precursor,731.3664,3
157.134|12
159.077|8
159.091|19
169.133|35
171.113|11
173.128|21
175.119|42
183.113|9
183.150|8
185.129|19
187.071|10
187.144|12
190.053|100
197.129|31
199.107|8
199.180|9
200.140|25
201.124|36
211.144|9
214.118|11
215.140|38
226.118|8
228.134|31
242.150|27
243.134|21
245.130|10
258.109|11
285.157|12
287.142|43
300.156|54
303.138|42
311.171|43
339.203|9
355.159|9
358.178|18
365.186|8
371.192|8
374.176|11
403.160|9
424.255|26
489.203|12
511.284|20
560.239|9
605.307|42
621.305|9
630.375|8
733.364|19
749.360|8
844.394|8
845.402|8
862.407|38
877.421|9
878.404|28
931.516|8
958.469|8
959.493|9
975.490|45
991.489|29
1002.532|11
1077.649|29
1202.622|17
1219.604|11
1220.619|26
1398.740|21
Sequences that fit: {"(+42.01)-M(+15.99)IADAFSPVNILEQGAQMAK": 0.99}
Monoisotopic mass: 2191.0653 Da; Precursor error: +5.5 ppm; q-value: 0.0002; Protein match: CCT-beta (PANT1444_LOCUS19259, A0A7S0NE50); Neutral mass: 2191.077 Da; Residues the ladder does not order: F6-S7, P8-V9, N10-I11, G15-K20
Annotated peaks: 190.053: b1 | 200.140: y2-H2O | 201.124: y2-NH3 | 258.109: ADA internal | 300.156: IAD internal | 303.138: b2 | 311.171: PVN internal | 371.192: LEQ internal | 374.176: b3 | 424.255: PVNI internal | 489.203: b4 | 560.239: b5 | 605.307: y6 | 733.364: y7 | 844.394: y8-H2O | 845.402: y8-H2O iso1 | 862.407: y8 | 958.469: y9-NH3 | 975.490: y9 | 1202.622: y11 | 1398.740: y13

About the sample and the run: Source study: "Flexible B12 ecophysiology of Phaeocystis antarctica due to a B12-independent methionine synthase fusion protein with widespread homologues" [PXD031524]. Material from Phaeocystis antarctica was analysed. Digestion protease: trypsin. Which instrument? Q Exactive.